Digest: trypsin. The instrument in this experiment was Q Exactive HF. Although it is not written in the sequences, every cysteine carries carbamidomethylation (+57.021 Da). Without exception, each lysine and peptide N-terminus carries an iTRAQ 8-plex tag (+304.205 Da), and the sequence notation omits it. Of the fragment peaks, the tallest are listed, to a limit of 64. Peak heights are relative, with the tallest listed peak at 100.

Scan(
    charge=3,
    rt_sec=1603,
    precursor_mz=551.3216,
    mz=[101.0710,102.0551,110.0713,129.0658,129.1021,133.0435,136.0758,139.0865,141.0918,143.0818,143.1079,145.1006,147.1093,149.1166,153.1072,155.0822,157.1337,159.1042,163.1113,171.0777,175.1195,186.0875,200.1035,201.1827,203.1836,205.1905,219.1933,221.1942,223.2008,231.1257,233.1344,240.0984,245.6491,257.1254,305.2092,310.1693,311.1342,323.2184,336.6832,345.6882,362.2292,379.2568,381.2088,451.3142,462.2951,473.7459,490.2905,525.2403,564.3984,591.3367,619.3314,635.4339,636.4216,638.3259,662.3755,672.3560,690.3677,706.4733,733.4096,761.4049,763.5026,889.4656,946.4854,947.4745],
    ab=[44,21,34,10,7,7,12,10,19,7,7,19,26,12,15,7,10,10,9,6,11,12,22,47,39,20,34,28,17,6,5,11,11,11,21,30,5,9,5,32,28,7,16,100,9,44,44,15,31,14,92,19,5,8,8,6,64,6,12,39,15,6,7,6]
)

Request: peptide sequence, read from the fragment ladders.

With m/z 551.3216 and charge 3+, the precursor has a neutral mass of 1650.943 Da.

From a start of water plus a proton (19.018), the y ions read from the C-terminal end:
y1 451.3142: +432.2964 = K(+304.21)
y2 564.3984: +113.0842 = L/I
y3 635.4339: +71.0355 = A
y4 706.4733: +71.0394 = A
y5 763.5026: +57.0293 = G
Intact peptide (MH+) less the final y ion: 888.45 = a stretch that the mass alone does not identify

b ions: N-terminus first, starting mass one proton (1.007):
b1 362.2292: +361.2219 = G with the terminal +304.21
b2 490.2905: +128.0613 = Q
b3 619.3314: +129.0409 = E
b4 690.3677: +71.0363 = A
b5 761.4049: +71.0372 = A
b6 889.4656: +128.0607 = Q
b7 946.4854: +57.0198 = G

Peptide matched to the spectrum: GQEAAQGAALK, computed mass 1650.951 Da. These steps cannot tell L from I.

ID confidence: high
What each peak is: y1 (451.3142), b3 (619.3314), b4 (690.3677), immonium Q (101.0710), b2 (490.2905), b5 (761.4049), y2 (564.3984), b1 (362.2292), internal GAA (200.1035), immonium E (102.0551), whole tag (305.2092), y3 (635.4339), y5 (763.5026), a3 (591.3367), a5 (733.4096), internal AQG (257.1254), a2 (462.2951), a4 (662.3755), b7 (946.4854), b6 (889.4656), y4 (706.4733), b4-H2O (672.3560)